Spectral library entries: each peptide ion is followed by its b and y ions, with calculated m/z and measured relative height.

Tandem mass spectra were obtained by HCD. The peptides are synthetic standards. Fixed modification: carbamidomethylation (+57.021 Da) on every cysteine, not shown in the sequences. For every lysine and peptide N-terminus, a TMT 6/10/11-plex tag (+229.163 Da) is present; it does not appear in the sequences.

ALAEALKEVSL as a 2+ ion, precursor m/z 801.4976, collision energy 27
301.207/11 b1
414.291/10 b2
485.328/9 b3
578.379/14 b7^2
614.371/11 b4
642.900/31 b8^2
685.408/6 b5
692.434/100 b9^2
735.950/42 b10^2
798.492/8 b6
804.503/6 y5
917.587/3 y6
988.624/7 y7
1117.667/4 y8
1188.704/5 y9
1301.788/4 y10

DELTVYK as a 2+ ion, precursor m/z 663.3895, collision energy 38
345.197/53 b1
376.276/57 y1
474.240/100 b2
539.339/91 y2
587.324/43 b3
638.407/40 y3
688.371/81 b4
739.455/50 y4
787.440/60 b5
852.539/27 y5
950.503/27 b6
981.582/20 y6

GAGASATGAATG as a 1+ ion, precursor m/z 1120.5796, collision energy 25
287.192/5 b1
358.229/15 b2
415.250/7 b3
477.230/3 y6
486.287/30 b4
573.319/34 b5
635.299/2 y8
644.357/57 b6
745.404/61 b7
763.358/3 y10
802.426/34 b8
834.395/4 y11
873.463/92 b9
944.500/100 b10
1045.548/67 b11

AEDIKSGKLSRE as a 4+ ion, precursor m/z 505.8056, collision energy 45
148.060/3 y1
301.207/12 b1
304.162/3 y2
391.194/5 y3
430.250/18 b2
454.954/2 y8^3
459.782/4 y6^2
492.648/31 y9^3
503.298/7 y7^2
504.278/4 y4
506.315/26 b8^3
508.313/12 b5^2
530.991/11 y10^3
544.010/5 b9^3
545.277/100 b3
551.829/2 b6^2
573.020/14 b10^3
574.005/6 y11^3
580.340/6 b7^2
658.361/7 b4
681.927/4 y8^2
860.504/2 y11^2
918.557/2 y6
1005.589/5 y7

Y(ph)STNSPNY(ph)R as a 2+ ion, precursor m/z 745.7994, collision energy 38
175.119/100 y1
418.149/18 y2
473.200/44 b1
629.244/69 y4
661.280/20 b3
716.276/48 y5
775.323/69 b4
830.319/24 y6
862.355/63 b5
1018.399/35 y8
1073.450/31 b7
1316.480/17 b8

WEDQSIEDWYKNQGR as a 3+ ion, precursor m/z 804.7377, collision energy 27
175.119/4 y1
360.199/3 y3
416.250/8 b1
474.242/3 y4
497.785/3 y6^2
545.292/4 b2
590.825/100 y7^2
648.338/11 y8^2
660.319/25 b3
712.860/4 y9^2
769.402/4 y10^2
812.918/3 y11^2
831.500/3 y5
875.410/6 b5
876.947/33 y12^2
934.460/8 y13^2
969.986/7 b11^2
988.494/3 b6
998.982/8 y14^2
1117.536/5 b7
1119.547/8 b14^2
1232.563/27 b8

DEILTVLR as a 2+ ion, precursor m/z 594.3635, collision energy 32
175.119/100 y1
288.203/7 y2
345.197/26 b1
387.271/4 y3
474.240/29 b2
488.319/8 y4
587.324/27 b3
601.403/15 y5
700.408/32 b4
714.487/28 y6
801.456/57 b5
843.530/36 y7
900.524/53 b6
1013.608/40 b7

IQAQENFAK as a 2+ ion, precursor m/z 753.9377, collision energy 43
343.254/100 b1
376.276/61 y1
447.313/36 y2
471.313/74 b2
542.350/25 b3
594.381/15 y3
670.409/18 b4
708.424/14 y4
799.451/14 b5
837.467/8 y5
913.494/14 b6
965.525/4 y6
1036.562/6 y7
1060.562/5 b7
1131.600/3 b8
1164.621/4 y8

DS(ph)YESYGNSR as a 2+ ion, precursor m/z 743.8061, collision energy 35
175.119/48 y1
262.151/17 y2
345.197/100 b1
376.194/5 y3
433.215/17 y4
512.195/14 b2
596.279/21 y5
683.311/61 y6
804.301/14 b4
812.353/19 y7
891.333/2 b5
975.417/52 y8
1111.418/3 b7
1225.461/4 b8